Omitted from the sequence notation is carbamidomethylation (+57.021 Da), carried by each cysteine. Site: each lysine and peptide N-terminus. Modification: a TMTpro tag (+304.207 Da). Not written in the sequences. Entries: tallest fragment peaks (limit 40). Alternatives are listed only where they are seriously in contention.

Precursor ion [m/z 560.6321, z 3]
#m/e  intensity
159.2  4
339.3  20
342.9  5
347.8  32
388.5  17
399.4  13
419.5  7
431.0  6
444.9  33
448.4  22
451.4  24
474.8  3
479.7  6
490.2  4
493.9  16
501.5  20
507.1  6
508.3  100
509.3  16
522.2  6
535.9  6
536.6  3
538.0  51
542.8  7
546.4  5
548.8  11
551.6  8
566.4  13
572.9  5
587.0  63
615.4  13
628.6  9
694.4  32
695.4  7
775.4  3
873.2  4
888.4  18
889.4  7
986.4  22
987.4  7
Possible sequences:
1) AAVS(+79.97)CLWGK, good
Chemical formula: C60[13C]14H121N14[15N]4O21PS | Monoisotopic mass: 1678.8763 Da | Precursor error: -1.1 ppm | Intensity explained: 74% | Cleavages seen: 5 of 8 | Residues whose order the peaks leave open: A1-V3, S4-C5
Interpreted peaks: 159.2 (immonium W), 347.8 (y3(2+)), 388.5 (b5-H3PO4(2+)), 444.9 (b6-H3PO4(2+)), 451.4 (y1), 490.2 (y2-H2O), 493.9 (b6(2+)), 508.3 (y2), 509.3 (y2 iso1), 538.0 (b7-H3PO4(2+)), 546.4 (b3), 566.4 (b8-H3PO4(2+)), 587.0 (b7(2+)), 615.4 (b8(2+) or b4-H3PO4), 694.4 (y3), 775.4 (b5-H3PO4), 873.2 (b5), 888.4 (b6-H3PO4), 889.4 (b6-H3PO4 iso1), 986.4 (b6), 987.4 (b6 iso1)

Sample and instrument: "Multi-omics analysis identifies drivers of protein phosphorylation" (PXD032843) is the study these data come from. Origin (species): Mus musculus. Urea lysis, reduction/alkylation, Lys-C/trypsin digestion, TMT16plex (heart, kidney) or TMT11plex (liver) labelling with pooled reference channel, Fe-NTA phosphopeptide enrichment; nanoLC on Orbitrap Eclipse/Lumos, SPS-MS3, FAIMS. Sample details: strain: Collaborative Cross strains (mixed in multiplex); material: kidney; treatment: fasted 6 hours; extract: Fe-NTA phosphopeptide enrichment; multiplexed samples: male and female mice of 58 Collaborative Cross strains plus pooled reference. The digest was prepared with trypsin. Fragmentation type: CID. Expect fragment mass errors of up to 0.5 m/z.